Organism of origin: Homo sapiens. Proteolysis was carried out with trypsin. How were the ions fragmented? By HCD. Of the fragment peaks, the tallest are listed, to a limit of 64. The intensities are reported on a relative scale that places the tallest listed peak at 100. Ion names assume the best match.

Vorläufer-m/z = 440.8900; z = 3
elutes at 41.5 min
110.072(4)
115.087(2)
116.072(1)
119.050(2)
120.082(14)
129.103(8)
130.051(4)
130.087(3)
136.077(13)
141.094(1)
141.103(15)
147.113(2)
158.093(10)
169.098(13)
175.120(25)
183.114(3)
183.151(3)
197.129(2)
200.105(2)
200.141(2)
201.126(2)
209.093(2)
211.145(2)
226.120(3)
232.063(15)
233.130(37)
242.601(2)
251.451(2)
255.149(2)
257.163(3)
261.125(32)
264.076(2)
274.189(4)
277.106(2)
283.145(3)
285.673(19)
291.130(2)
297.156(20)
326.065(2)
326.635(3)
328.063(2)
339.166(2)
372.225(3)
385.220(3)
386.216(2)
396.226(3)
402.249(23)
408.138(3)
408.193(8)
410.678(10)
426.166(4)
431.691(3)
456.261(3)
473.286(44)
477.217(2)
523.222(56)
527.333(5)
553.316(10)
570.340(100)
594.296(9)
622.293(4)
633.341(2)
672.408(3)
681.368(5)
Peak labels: 175.12 is y1+; 274.19 is y2+; 402.25 is y3+; 473.29 is y4+; 570.34 is y5+; 285.67 is y5++; 261.13 is b2+; 408.19 is b3+; 523.22 is b4+; 622.29 is b5+; 158.09 is y1-NH3+; 257.16 is y2-NH3+; 385.22 is y3-NH3+; 456.26 is y4-NH3+; 553.32 is y5-NH3+; 681.37 is y6-H2O+; 233.13 is a2+; 594.30 is a5+; 141.10 is internal PA-CO; 169.10 is internal PA; 200.11 is internal AQ; 297.16 is internal PAQ; 396.23 is internal PAQV; 426.17 is internal YFD; 120.08 is F immonium; 136.08 is Y immonium
Proposed sequence: PYFDVEPAQVR
Estimated confidence: fairly confident, 90%
Competing matches: n/a
Molecular formula: C61H89N15O18
Calculated monoisotopic mass: 1319.6510 Da
Mass error: -2.1 ppm
Explained intensity: 80%
Source protein: Protein YIPF3 (YIPF3, Q9GZM5)
Location: 120-130
Protein's organism: Homo sapiens
Observed mass: 1319.648 Da
Order taken from the database: P1-Y2